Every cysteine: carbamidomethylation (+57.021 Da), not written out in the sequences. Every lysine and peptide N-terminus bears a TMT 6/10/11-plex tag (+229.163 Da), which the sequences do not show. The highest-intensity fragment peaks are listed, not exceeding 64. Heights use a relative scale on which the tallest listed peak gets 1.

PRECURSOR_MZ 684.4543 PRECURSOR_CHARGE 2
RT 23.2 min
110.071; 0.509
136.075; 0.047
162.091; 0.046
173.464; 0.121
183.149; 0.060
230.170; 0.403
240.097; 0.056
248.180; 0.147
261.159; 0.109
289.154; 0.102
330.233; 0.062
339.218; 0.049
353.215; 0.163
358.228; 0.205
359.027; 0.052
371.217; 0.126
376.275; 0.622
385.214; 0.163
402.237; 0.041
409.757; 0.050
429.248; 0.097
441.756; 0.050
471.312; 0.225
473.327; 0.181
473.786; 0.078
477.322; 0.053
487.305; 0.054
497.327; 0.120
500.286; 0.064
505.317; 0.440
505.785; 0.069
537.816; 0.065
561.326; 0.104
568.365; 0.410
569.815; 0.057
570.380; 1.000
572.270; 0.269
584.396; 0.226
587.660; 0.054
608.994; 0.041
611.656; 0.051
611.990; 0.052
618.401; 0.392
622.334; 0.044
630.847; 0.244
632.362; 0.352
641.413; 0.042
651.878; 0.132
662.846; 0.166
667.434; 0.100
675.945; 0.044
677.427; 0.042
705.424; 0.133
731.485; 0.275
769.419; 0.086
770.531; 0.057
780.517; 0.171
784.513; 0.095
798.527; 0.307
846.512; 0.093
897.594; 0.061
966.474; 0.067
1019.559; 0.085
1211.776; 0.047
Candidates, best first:
1) QLITIPPK - 0.99
PTMs: only the fixed ones | Calculated mass: 1366.8954 Da | Error: -1.0 ppm | Cleavages seen: 6 of 7 | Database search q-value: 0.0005 | Protein: Hydrolase-like protein (CTHT_0049390, G0SB94) | Measured neutral mass: 1366.894 Da
Assignments: 230.170 (intact tag), 330.233 (a1), 358.228 (b1), 376.275 (y1), 471.312 (b2), 473.327 (y2), 497.327 (y7-NH3(2+)), 570.380 (y3), 584.396 (b3), 667.434 (b4-H2O), 675.945 (precursor-NH3(2+)), 770.531 (a5), 780.517 (b5-H2O), 784.513 (y5), 798.527 (b5), 897.594 (y6)

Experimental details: Source species: Thermochaetoides thermophila. Recorded for this sample: strain: CGMCC 3.17990; material: mycelium; medium: CCM medium; time: 3 days growth; temperature: 30, 50 and 55 °C mixed in one TMT set; fraction: 8. The protein sample was treated with trypsin for digestion. Measured on Q Exactive Plus (HCD).